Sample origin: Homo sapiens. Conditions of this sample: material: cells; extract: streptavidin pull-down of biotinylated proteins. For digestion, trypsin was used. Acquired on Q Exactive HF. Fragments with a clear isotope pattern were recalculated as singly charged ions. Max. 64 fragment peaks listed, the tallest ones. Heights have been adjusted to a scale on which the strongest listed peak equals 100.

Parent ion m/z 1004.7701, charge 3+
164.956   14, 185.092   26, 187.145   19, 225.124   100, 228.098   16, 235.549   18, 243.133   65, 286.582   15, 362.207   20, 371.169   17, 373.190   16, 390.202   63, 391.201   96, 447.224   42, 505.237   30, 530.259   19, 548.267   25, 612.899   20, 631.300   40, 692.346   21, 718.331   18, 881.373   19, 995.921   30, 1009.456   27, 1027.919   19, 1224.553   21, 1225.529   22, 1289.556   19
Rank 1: [+42.0106]-SLFGTTSGFGTSGTSM[+15.9949]FGSATTDNHNPM[+15.9949]K, probability 90%
Modifications: acetylation on the N-terminus, oxidation on M16 and oxidation on M28 | Formula: C126H190N34O48S2 | Theoretical neutral mass: 3011.2913 Da | Error: -0.9 ppm | Cleavages seen: 6 of 28 | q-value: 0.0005 | Taxon: Homo sapiens
Labelled peaks: b2-H2O+ (225.124); b2+ (243.133); a3+ (362.207); y3-H2O+ (373.190); b3+ (390.202); y3+ (391.201); b4+ (447.224); y4+ (505.237); b5-H2O+ (530.259); b5+ (548.267); b6-H2O+ (631.300); y6-CH4SO+ (692.346); y20-H2O++ (1027.919); b13-H2O+ (1224.553)